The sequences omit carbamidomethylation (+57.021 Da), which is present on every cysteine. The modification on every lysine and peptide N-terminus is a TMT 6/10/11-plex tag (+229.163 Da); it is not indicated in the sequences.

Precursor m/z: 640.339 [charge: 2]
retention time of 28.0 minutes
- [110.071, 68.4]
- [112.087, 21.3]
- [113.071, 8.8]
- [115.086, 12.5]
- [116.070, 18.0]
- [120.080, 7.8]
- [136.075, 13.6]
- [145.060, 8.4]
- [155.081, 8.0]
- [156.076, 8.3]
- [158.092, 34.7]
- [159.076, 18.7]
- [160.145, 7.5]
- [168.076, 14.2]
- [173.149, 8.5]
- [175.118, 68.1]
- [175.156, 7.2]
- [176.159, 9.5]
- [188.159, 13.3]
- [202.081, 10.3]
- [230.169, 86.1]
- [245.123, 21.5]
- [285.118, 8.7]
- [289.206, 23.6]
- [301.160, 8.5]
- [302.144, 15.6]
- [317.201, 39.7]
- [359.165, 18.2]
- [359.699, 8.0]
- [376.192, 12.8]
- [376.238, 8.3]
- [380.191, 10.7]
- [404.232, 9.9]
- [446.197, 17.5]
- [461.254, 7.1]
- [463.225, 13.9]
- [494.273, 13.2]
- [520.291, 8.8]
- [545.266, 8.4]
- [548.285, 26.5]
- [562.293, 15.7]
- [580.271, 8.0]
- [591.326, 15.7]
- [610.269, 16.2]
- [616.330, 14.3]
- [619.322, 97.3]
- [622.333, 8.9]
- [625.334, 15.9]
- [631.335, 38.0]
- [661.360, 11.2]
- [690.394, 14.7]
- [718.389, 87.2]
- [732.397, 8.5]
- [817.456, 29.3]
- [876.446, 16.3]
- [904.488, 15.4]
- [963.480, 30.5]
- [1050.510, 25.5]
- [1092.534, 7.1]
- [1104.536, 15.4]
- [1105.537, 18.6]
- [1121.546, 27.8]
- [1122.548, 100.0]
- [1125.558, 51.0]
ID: SSGSAVVSGGSR - confident, 99%
Modifications: only the fixed ones
Calculated monoisotopic mass: 1278.6731 Da
Intensity explained: 61%
Bonds covered: 9 of 11
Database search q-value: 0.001
Specificity: one end was not made by the enzyme
Peak annotations:
- [110.071, 68.4] <?>
- [112.087, 21.3] <Imm-R-NH3>
- [113.071, 8.8] <?>
- [115.086, 12.5] <?>
- [116.070, 18.0] <?>
- [120.080, 7.8] <?>
- [136.075, 13.6] <?>
- [145.060, 8.4] <internal SG>
- [155.081, 8.0] <?>
- [156.076, 8.3] <?>
- [158.092, 34.7] <y1-NH3>
- [159.076, 18.7] <internal SA>
- [160.145, 7.5] <?>
- [168.076, 14.2] <?>
- [173.149, 8.5] <?>
- [175.118, 68.1] <y1>
- [175.156, 7.2] <?>
- [176.159, 9.5] <?>
- [188.159, 13.3] <?>
- [202.081, 10.3] <internal SGG>
- [230.169, 86.1] <cleaved tag>
- [245.123, 21.5] <y2-NH3>
- [285.118, 8.7] <?>
- [289.206, 23.6] <a1>
- [301.160, 8.5] <y3-H2O>
- [302.144, 15.6] <y3-NH3>
- [317.201, 39.7] <b1>
- [359.165, 18.2] <y4-NH3>
- [359.699, 8.0] <?>
- [376.192, 12.8] <y4>
- [376.238, 8.3] <a2>
- [380.191, 10.7] <?>
- [404.232, 9.9] <b2>
- [446.197, 17.5] <y5-NH3>
- [461.254, 7.1] <b3>
- [463.225, 13.9] <y5>
- [494.273, 13.2] <?>
- [520.291, 8.8] <a4>
- [545.266, 8.4] <y6-NH3>
- [548.285, 26.5] <b4>
- [562.293, 15.7] <y6>
- [580.271, 8.0] <?>
- [591.326, 15.7] <a5>
- [610.269, 16.2] <?>
- [616.330, 14.3] <?>
- [619.322, 97.3] <b5>
- [622.333, 8.9] <?>
- [625.334, 15.9] <?>
- [631.335, 38.0] <precursor-H2O++>
- [661.360, 11.2] <y7>
- [690.394, 14.7] <a6>
- [718.389, 87.2] <b6>
- [732.397, 8.5] <y8>
- [817.456, 29.3] <b7>
- [876.446, 16.3] <y10>
- [904.488, 15.4] <b8>
- [963.480, 30.5] <y11>
- [1050.510, 25.5] <?>
- [1092.534, 7.1] <?>
- [1104.536, 15.4] <?>
- [1105.537, 18.6] <?>
- [1121.546, 27.8] <?>
- [1122.548, 100.0] <?>
- [1125.558, 51.0] <?>

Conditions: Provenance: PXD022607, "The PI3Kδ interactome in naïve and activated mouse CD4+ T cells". The sample originates from Mus musculus. Sample conditions: material: CD4+ T cell blasts; extract: streptavidin affinity purification; mixed: p110δ-AviTag vs control pull-down, unstimulated vs TCR-stimulated. Protein digestion was performed with trypsin. How were the spectra acquired? On Q Exactive Plus, using HCD.